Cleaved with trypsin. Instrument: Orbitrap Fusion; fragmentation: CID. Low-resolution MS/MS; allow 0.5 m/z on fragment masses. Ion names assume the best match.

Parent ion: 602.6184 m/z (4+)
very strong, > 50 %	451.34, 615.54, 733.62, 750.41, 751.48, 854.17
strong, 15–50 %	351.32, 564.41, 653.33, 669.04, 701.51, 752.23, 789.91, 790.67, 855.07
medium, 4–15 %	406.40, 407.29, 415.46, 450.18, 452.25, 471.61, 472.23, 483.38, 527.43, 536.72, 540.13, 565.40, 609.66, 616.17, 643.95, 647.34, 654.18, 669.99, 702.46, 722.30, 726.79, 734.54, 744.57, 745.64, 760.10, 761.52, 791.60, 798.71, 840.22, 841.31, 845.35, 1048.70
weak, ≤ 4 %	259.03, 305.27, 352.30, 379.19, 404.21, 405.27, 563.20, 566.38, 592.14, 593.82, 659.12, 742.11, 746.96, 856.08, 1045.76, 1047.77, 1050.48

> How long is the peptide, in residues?
Number of residues: 12.

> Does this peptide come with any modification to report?
Yes. Modification(s): a TMTpro tag on the N-terminus, a TMTpro tag on K2 and a TMTpro tag on K12.

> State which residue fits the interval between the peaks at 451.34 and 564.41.
Measured gap 113.07 versus residue mass 113.08: a match to leucine or isoleucine (L/I).

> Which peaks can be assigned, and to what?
[(451.34, "y1"), (564.41, "y2"), (701.51, "y3"), (351.32, "y3(2+)"), (536.72, "y6(2+)"), (404.21, "b1"), (483.38, "b3(2+)"), (540.13, "b4(2+)"), (733.62, "b7(2+)"), (789.91, "b8(2+)"), (854.17, "b9(2+)"), (615.54, "b10(3+)"), (653.33, "b11(3+)"), (669.04, "b6(2+) or y11(3+)"), (452.25, "y1 M+1"), (565.40, "y2 M+1"), (702.46, "y3 M+1")]

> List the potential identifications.
  (tmtpro)-VK(tmtpro)ELEEELQHLK(tmtpro), secure

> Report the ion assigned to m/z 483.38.
m/z 483.38: b3(2+), the first 3 residues (VKE), charge 2+.

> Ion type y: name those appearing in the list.
y1, y2, y3 and y6.

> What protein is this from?
TATA element modulatory factor (TMF1, P82094), residues 597 to 608.